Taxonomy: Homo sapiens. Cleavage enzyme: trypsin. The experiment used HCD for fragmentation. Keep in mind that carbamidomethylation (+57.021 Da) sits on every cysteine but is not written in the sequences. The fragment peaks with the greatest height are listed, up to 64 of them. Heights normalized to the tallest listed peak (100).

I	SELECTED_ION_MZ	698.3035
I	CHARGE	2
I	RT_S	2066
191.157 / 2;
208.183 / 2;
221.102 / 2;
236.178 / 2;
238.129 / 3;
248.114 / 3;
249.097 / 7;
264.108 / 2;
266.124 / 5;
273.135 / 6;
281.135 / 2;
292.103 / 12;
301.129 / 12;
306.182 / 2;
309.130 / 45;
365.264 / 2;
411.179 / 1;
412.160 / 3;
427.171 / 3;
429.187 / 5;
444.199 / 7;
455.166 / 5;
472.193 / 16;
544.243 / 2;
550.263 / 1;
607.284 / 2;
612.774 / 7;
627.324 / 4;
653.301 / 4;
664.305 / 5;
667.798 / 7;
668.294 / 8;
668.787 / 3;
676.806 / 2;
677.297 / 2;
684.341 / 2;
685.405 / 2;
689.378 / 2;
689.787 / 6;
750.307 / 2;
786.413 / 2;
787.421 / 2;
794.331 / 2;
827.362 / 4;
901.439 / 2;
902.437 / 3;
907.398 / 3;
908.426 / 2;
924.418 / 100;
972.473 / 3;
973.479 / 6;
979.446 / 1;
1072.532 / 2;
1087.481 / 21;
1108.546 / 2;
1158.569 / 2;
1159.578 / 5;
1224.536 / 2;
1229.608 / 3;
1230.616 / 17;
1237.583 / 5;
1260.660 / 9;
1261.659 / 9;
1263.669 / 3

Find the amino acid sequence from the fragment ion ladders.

Precursor: m/z 698.3035; charge: 2+; neutral mass: 1394.592 Da.

y-ion series, C-terminus onward, starting at 19.018 (water plus a proton):
y? 550.263: +531.245 = an unresolved gap
y? 607.284: +57.021 = G
y? 664.305: +57.021 = G
y? 827.362: +163.057 = Y
y? 924.418: +97.056 = P
y? 1087.481: +163.063 = Y
y? 1224.536: +137.055 = H
The gap from the last y ion to the whole peptide (MH+) is 171.06, which corresponds to a gap that may be G + N (this step gives no order)

The b-ion series, read from the N-terminus, with a start of 1.007 (one proton):
b? 309.130: +308.123 = an unresolved gap
b? 472.193: +163.063 = Y

Sequence with mass gaps: [gap 171.06]HYPYGG[gap 531.245].

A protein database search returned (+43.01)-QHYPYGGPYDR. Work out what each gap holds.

- (+43.01)-Q: calculated 171.064, observed 171.06
- PYDR: calculated 531.244, observed 531.245
Whole peptide: calculated 1394.600 Da, measured 1394.592.

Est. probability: 99%
Labelled peaks: [(550.263, "y4"), (607.284, "y5"), (664.305, "y6"), (827.362, "y7"), (924.418, "y8"), (1087.481, "y9"), (544.243, "y9^2+"), (1224.536, "y10"), (612.774, "y10^2+"), (309.130, "b2"), (472.193, "b3"), (907.398, "y8-NH3"), (292.103, "b2-NH3"), (455.166, "b3-NH3"), (281.135, "a2"), (444.199, "a3"), (689.787, "prec-NH3^2+"), (273.135, "HY-CO internal"), (301.129, "HY internal")]